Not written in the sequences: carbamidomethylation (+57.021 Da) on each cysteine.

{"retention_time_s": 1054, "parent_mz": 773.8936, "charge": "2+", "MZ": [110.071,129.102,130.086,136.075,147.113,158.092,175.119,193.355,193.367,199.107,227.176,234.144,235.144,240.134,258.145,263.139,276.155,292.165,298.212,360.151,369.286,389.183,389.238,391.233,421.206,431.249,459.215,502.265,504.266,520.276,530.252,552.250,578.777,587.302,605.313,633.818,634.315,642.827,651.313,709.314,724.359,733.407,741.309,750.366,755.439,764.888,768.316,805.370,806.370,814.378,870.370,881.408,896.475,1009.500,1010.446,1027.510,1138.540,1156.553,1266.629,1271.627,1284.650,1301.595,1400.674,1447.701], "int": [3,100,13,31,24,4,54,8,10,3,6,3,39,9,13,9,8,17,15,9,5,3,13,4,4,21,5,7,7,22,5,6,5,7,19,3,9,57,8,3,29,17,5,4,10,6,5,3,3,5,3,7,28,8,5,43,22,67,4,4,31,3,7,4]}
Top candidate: VYKEMYKTDLEK (confidence 0.99)
Mods: none; Chemical formula: C70H111N15O22S; Precursor mass error: -1.4 ppm
Matched peaks: y(1)-18 129.102; y(1)-17 130.086; immonium Y 136.075; y(1) 147.113; a(2) 235.144; y(2)-18 258.145; b(2) 263.139; y(2) 276.155; internal YK 292.165; internal KEM 389.183; y(3) 389.238; b(3) 391.233; internal YKE 421.206; b(4)-18 502.265; y(4) 504.266; b(4) 520.276; internal YKEM 552.250; y(9)^2+ 578.777; y(5)-18 587.302; y(5) 605.313; y(10)-18^2+ 633.818; y(10)-17^2+ 634.315; y(10)^2+ 642.827; b(5) 651.313; y(11)^2+ 724.359; y(6) 733.407; precursor-18^2+ 764.888; b(6) 814.378; y(7) 896.475; y(8)-18 1009.500; y(8) 1027.510; y(9)-18 1138.540; y(9) 1156.553; y(10)-18 1266.629; b(10) 1271.627; y(10) 1284.650; b(11) 1400.674; y(11) 1447.701

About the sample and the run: Species: Homo sapiens. The sample: material: right atrium biopsy; clinical group: mitral valve regurgitation; fraction: 8. Protein digestion was performed with trypsin. The instrument in this experiment was Q Exactive; ions were fragmented by HCD.